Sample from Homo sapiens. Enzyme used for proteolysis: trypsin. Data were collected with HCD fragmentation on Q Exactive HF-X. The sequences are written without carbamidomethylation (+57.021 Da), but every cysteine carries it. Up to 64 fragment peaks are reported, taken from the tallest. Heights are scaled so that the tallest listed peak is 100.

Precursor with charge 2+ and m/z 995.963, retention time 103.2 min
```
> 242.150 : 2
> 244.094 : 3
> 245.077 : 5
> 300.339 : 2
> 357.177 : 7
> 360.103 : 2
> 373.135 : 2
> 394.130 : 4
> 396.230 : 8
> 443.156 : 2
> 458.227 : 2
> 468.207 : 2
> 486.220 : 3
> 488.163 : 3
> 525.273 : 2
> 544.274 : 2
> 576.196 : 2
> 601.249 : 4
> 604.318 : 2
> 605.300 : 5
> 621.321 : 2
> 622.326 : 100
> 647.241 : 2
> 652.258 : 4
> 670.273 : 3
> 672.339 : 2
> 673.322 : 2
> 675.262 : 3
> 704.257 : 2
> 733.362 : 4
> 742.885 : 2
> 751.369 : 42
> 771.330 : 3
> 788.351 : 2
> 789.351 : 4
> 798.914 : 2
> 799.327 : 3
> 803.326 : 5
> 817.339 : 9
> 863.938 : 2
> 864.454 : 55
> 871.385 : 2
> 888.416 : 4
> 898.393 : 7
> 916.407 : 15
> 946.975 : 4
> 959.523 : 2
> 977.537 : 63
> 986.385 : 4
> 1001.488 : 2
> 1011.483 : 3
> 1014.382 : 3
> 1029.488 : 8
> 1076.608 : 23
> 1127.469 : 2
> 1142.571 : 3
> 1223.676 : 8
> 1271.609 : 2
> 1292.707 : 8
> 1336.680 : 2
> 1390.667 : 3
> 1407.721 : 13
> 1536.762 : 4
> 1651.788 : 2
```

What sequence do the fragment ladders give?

For precursor m/z 995.963 and charge 2+: neutral mass 1989.911 Da.

y ladder (C-terminus first), start = water + proton (19.018):
y? 396.230: +377.212 = unidentified residues
y? 525.273: +129.043 = E
y? 622.326: +97.053 = P
y? 751.369: +129.043 = E
y? 864.454: +113.085 = L/I
y? 977.537: +113.083 = L/I
y? 1076.608: +99.071 = V
y? 1223.676: +147.068 = F
y? 1390.667: +166.991 = S(+79.97)
The whole peptide (MH+) lies 600.25 above the last y ion, matching unidentified residues

Beginning at a proton (1.007), read the b ions from the N-terminus:
b? 242.150: +241.143 = a gap that could be L/I + Q
b? 357.177: +115.027 = D
b? 486.220: +129.043 = E
b? 601.249: +115.029 = D
b? 1014.382: +413.133 = unidentified residues
b? 1127.469: +113.087 = L/I

Partial sequence: [gap 241.143]DEDS[Phospho]FVLLEPE[gap 377.212]. L = Leu or Ile.

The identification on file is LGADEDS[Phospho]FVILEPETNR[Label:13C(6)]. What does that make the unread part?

241.143 = LGA (calculated 241.143)
377.212 = TNR[Label:13C(6)] (calculated 377.212)
Its calculated mass is 1989.903 Da, and the precursor gives 1989.911.

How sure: 0.99
Marked peaks: b3 at 242.15 | int GAD at 244.09 | int DE at 245.08 | b4 at 357.18 | int DED at 360.10 | int GADE at 373.14 | y3 at 396.23 | a5 at 458.23 | b5-H2O at 468.21 | b5 at 486.22 | y4 at 525.27 | b6 at 601.25 | y5-H2O at 604.32 | y5-NH3 at 605.30 | y5 at 622.33 | b7-H3PO4 at 670.27 | y6-H2O at 733.36 | y6 at 751.37 | b8-H3PO4 at 817.34 | y7 at 864.45 | b9-H3PO4 at 916.41 | parent-H3PO4++ at 946.98 | y8-H2O at 959.52 | y8 at 977.54 | a9 at 986.39 | b9 at 1014.38 | b10-H3PO4 at 1029.49 | y9 at 1076.61 | b10 at 1127.47 | b11-H3PO4 at 1142.57 | y10 at 1223.68 | b12-H3PO4 at 1271.61 | y11-H3PO4 at 1292.71 | y11 at 1390.67 | y12-H3PO4 at 1407.72 | y13-H3PO4 at 1536.76 | y14-H3PO4 at 1651.79